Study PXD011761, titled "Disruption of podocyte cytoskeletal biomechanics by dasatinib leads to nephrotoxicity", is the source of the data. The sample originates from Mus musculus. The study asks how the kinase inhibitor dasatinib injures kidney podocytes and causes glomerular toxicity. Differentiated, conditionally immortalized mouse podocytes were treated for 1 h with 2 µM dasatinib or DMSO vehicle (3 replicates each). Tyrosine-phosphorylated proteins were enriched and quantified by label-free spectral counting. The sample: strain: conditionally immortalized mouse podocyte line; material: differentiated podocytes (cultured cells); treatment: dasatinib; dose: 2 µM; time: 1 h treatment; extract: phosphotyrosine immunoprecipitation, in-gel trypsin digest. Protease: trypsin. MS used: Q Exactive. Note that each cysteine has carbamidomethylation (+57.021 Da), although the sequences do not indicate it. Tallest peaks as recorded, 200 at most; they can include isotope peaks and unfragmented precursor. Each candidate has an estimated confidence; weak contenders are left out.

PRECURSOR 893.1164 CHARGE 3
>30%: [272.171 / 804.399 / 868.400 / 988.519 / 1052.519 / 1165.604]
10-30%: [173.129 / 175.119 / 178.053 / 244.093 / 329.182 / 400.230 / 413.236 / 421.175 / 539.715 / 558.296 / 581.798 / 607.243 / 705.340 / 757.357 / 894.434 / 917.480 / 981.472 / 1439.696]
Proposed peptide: TTM[Oxidation]ALTLGGTIYCLIALYM[Oxidation]ASQPR 0.90
PTMs: oxidation on M3 and oxidation on M19 | Error: -1.9 ppm | Intensity explained: 74% | Bond coverage: 10 of 23 | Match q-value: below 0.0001 | Protein: Cytochrome c oxidase subunit 7A2-like, mitochondrial (Cox7a2l, Q61387) | Protein positions: 86-109 | Protein's organism: Mus musculus | Neutral mass: 2676.327 Da | Order not shown by the fragments: T1-A4, L5-L14, A20-S21
Interpreted peaks: 175.119 y(1), 272.171 y(2), 329.182 int. TLGG, 400.230 y(3), 421.175 b(4), 558.296 y(5), 705.340 y(6), 804.399 y(7)-CH4SO, 868.400 y(7), 917.480 y(8)-CH4SO, 981.472 y(8), 988.519 y(9)-CH4SO, 1052.519 y(9), 1165.604 y(10)